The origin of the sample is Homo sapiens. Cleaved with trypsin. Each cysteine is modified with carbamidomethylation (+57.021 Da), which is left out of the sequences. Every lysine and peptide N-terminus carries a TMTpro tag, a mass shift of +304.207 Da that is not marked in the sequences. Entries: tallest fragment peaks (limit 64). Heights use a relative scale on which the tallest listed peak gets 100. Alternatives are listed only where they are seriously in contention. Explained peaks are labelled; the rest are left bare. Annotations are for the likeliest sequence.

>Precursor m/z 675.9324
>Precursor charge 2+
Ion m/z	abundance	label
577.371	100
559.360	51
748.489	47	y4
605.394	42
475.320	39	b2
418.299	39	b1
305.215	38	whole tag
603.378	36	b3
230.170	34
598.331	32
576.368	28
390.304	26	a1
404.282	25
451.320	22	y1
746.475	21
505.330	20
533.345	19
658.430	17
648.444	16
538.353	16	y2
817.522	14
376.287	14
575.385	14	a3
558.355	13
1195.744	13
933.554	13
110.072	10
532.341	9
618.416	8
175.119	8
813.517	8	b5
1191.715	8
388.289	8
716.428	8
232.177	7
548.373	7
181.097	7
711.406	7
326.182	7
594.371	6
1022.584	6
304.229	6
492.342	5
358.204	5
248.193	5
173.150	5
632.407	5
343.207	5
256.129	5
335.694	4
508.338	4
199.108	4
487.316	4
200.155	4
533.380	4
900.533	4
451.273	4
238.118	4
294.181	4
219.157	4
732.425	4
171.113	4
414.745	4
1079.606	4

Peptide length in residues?
7 amino acid residues.

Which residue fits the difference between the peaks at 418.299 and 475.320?
Taking the difference yields 57.021, in agreement with glycine (G), residue mass 57.021.

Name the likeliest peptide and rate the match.
LGQPLSK
Match confidence: 0.85
Could also be: ISIQPGK (0.05)
Another sequence also explains some of the peaks.

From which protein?
Pleckstrin homology domain-containing family M member 2 (PLEKHM2, Q8IWE5), residues 406 to 412.

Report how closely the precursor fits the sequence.
The theoretical m/z is 675.9337, which gives an error of -1.9 ppm.